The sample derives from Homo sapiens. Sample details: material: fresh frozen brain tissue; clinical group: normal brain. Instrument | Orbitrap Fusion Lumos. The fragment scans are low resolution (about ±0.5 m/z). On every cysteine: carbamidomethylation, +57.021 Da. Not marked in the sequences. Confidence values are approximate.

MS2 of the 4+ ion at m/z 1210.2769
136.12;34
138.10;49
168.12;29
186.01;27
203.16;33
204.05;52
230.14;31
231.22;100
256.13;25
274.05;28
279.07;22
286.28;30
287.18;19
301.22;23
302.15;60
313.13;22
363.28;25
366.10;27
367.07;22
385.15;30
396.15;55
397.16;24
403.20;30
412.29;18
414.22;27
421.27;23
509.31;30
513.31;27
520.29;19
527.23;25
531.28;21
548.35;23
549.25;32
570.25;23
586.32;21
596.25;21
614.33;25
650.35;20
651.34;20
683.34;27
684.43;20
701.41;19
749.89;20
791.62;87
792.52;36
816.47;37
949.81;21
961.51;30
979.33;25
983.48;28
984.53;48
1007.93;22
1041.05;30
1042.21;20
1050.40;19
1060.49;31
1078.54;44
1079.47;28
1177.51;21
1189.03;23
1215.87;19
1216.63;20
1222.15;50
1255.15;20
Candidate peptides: no reliable match
Precursor neutral mass: 4837.078 Da